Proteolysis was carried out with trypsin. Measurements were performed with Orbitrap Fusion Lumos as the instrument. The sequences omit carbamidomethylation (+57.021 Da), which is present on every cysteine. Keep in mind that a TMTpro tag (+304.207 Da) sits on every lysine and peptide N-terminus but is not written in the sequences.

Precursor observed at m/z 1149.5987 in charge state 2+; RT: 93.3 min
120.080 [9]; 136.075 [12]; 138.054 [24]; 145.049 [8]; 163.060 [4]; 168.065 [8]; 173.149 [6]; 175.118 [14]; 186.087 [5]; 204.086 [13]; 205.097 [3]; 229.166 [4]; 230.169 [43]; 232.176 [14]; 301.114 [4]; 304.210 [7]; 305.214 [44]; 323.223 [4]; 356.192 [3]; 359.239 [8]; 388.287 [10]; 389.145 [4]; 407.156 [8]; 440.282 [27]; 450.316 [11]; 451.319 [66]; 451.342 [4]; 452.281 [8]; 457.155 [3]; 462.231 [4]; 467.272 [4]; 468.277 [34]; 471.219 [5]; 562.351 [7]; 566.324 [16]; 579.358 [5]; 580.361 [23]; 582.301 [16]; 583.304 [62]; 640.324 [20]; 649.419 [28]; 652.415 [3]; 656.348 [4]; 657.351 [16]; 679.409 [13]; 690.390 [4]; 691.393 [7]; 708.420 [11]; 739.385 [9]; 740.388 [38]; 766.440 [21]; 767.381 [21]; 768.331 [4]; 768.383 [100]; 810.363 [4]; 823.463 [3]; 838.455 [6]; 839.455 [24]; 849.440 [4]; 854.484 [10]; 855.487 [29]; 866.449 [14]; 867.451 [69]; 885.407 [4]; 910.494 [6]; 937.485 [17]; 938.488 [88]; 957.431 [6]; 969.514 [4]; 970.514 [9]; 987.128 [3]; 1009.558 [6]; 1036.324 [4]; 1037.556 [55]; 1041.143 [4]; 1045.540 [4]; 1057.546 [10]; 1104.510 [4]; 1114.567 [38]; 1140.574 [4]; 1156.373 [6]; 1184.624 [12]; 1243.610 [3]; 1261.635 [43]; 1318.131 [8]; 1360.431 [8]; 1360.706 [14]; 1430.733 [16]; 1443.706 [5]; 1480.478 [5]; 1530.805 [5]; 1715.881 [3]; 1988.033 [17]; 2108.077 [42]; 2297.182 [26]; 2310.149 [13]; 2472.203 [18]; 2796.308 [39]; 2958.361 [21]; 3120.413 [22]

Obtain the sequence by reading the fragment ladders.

The precursor appears at m/z 1149.5987 with charge 2+; its neutral mass is 2297.183 Da.

The y-ion series, read from the C-terminus, with a start of 19.018 (water plus a proton):
y1 451.319: +432.301 = K(+304.21)
y2 580.361: +129.042 = E
y3 708.420: +128.059 = Q
y4 855.487: +147.067 = F
y5 970.514: +115.027 = D
y6 1057.546: +87.032 = S
y7 1114.567: +57.021 = G
y8 1261.635: +147.068 = F
y9 1360.706: +99.071 = V
y11 1530.805: +170.099 = tentatively A + V, or G + L/I, order unknown
y13 1715.881: +185.076 = tentatively A + N, or G + Q, order unknown
Subtracting the last y ion from MH+: 582.31 = tentatively D + Y, or F + M, after taking off the terminal +304.21, order unknown

With a proton (1.007) as the starting point, the b ladder from the N-terminus reads:
b1 468.277: +467.270 = Y with the terminal +304.21
b2 583.304: +115.027 = D
b3 640.324: +57.020 = G
b4 768.383: +128.059 = Q
b5 867.451: +99.068 = V
b6 938.488: +71.037 = A
b7 1037.556: +99.068 = V
b8 1184.624: +147.068 = F
b? 1443.706: +259.082 = tentatively C(+57.02) + V, or M + Q, order unknown

The peptide matched here is YDGQVAVFGSDFQEK; its mass is calculated as 2297.183 Da.

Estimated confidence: 0.99
Ion assignments: imm F = 120.080, imm Y = 136.075, int. GQ = 186.087, int. FG = 205.097, int. DGQ = 301.114, tag ion = 305.214, int. GQVA = 356.192, int. FGSD = 407.156, a1 = 440.282, y1 = 451.319, b1 = 468.277, y2-H2O = 562.351, y2 = 580.361, b2 = 583.304, b3 = 640.324, y3-NH3 = 691.393, y3 = 708.420, a4 = 740.388, b4 = 768.383, y4-NH3 = 838.455, a5 = 839.455, b5-H2O = 849.440, y4 = 855.487, b5 = 867.451, a6 = 910.494, b6 = 938.488, y5 = 970.514, a7 = 1009.558, b7 = 1037.556, y6 = 1057.546, y7 = 1114.567, b8 = 1184.624, y8 = 1261.635, y9 = 1360.706, b11 = 1443.706, y11 = 1530.805, y13 = 1715.881